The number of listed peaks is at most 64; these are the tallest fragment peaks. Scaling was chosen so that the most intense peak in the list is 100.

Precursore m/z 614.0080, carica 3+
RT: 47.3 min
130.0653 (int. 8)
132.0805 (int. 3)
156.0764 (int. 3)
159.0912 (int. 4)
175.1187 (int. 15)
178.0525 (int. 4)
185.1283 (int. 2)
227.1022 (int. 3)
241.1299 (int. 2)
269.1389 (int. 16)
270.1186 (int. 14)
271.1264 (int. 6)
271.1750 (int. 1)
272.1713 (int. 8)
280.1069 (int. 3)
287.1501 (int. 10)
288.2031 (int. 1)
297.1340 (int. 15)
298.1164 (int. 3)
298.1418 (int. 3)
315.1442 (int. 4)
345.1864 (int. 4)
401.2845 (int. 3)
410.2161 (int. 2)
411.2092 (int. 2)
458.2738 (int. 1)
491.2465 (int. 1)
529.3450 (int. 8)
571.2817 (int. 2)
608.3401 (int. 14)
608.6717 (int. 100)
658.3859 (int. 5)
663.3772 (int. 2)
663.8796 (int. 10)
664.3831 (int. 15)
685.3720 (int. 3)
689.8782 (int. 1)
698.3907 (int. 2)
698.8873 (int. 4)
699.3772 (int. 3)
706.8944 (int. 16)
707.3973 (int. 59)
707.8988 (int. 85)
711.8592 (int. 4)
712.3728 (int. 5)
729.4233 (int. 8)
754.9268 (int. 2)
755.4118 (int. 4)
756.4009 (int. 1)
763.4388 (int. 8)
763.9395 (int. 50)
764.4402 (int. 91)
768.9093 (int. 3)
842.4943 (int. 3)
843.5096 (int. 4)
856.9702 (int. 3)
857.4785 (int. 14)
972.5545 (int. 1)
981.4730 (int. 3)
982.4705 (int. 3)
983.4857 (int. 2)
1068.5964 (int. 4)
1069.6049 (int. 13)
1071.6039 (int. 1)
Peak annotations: 159.0912 [immonium W]; 175.1187 [y1+]; 271.1750 [y2-NH3+]; 287.1501 [a2+]; 288.2031 [y2+]; 297.1340 [b2-H2O+]; 298.1164 [b2-NH3+]; 315.1442 [b2+]; 345.1864 [int. STR]; 401.2845 [y3+]; 410.2161 [b3-H2O+]; 458.2738 [int. ISTR]; 491.2465 [b8-NH3++]; 529.3450 [y4+]; 658.3859 [y5+]; 663.3772 [y11++]; 706.8944 [y12++]; 711.8592 [b12-NH3++]; 729.4233 [y6+]; 754.9268 [y13-NH3++]; 763.4388 [y13++]; 981.4730 [b8-NH3+]; 1068.5964 [y9+]
Call: QWISTRPEIAEQLLR, 99%
Calculated mass: 1839.0003 Da
Error: +1.0 ppm
Explained intensity: 18%
Measured neutral mass: 1839.002 Da
Stretches of unproven order: Q1-W2, T5-R6, P7-I9

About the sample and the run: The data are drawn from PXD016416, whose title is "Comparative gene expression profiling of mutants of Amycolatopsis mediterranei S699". Sample origin: Amycolatopsis mediterranei S699. The proteins had been digested by trypsin. Recorded on Q Exactive.